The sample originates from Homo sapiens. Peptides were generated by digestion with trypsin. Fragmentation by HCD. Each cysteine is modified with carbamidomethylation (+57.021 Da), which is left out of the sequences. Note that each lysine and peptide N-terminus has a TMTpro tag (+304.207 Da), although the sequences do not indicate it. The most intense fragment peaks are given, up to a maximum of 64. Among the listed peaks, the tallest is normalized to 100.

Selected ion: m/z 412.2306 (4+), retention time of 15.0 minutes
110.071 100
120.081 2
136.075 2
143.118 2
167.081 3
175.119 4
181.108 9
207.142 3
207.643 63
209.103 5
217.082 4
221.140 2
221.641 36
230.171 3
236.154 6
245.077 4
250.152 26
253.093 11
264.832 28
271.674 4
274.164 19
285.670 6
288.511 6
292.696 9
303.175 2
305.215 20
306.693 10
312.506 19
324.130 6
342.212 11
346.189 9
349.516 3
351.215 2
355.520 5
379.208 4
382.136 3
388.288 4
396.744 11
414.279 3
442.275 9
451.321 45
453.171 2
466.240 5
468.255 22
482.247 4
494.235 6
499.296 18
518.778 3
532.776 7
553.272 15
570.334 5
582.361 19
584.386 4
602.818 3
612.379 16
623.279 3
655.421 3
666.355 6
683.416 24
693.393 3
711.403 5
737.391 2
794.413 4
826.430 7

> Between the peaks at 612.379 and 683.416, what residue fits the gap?
Peak-to-peak difference 71.037; matches alanine (A), residue mass 71.037.

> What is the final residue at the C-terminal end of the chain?
Lysine (K)

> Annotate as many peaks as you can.
451.32 is y1 +K, 582.36 is y2 +M, 711.40 is y3 +E, 826.43 is y4 +D, 482.25 is y5 2+ +H, 602.82 is y8 2+ +GLA, 442.28 is b1 +H, 221.64 is b1 2+, 499.30 is b2 +G, 250.15 is b2 2+, 612.38 is b3 +L, 306.69 is b3 2+, 683.42 is b4 +A, 342.21 is b4 2+, 274.16 is b5 3+ +H, 468.26 is b6 2+ +D, 312.51 is b6 3+, 532.78 is b7 2+ +E, 355.52 is b7 3+, 693.39 is y3-H2O, 414.28 is a1, 584.39 is a3, 655.42 is a4, 181.11 is int. AH-CO, 209.10 is int. AH, 217.08 is int. DE-CO, 245.08 is int. DE, 253.09 is int. HD, 324.13 is int. AHD, 379.21 is int. GLAH, 382.14 is int. HDE, 453.17 is int. AHDE, 110.07 is Imm-H, 305.22 is cleaved tag

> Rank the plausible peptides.
HGLAHDEMK
Match confidence: very strong

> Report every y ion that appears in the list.
y1, y2, y3, y4, y5 and y8.